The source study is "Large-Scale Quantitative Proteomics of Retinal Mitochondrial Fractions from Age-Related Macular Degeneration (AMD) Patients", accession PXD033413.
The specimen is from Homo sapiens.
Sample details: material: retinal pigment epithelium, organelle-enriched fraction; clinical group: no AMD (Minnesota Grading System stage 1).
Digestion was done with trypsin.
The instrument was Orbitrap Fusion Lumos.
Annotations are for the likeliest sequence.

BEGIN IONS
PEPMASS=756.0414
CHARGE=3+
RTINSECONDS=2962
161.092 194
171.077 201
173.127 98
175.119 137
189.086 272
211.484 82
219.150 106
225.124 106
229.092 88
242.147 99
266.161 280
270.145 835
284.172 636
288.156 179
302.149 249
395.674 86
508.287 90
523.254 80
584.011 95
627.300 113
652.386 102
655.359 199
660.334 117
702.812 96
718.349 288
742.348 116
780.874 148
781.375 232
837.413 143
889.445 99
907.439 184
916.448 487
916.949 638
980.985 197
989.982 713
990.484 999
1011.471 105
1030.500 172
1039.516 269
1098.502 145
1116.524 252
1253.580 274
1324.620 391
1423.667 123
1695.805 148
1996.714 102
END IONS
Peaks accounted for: 284.172 is y2, 627.300 is y5, 742.348 is y6, 1116.524 is y10, 1253.580 is y11, 1324.620 is y12, 1423.667 is y13, 780.874 is y14 2+, 837.413 is y15 2+, 916.448 is y17 2+, 989.982 is y18 2+, 1039.516 is y19 2+, 189.086 is b2, 288.156 is b3, 266.161 is y2-H2O, 1011.471 is y9-H2O, 1098.502 is y10-H2O, 907.439 is y17-H2O 2+, 980.985 is y18-H2O 2+, 1030.500 is y19-H2O 2+, 171.077 is b2-H2O, 270.145 is b3-H2O, 161.092 is a2, 781.375 is y14 2+ isotope, 916.949 is y17 2+ isotope, 990.484 is y18 2+ isotope
Match: STVFGTLHVAHSSSLDEVDHK
Estimated confidence: very strong, 99%
Also possible: none
Molecular formula: C98H152N28O34 | Intensity explained: 77% | Bonds covered: 12 of 20 | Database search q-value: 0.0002 | Organism: Homo sapiens | Order taken from the database: S1-T2, G5-T6, S12-L15, E17-D19, H20-K21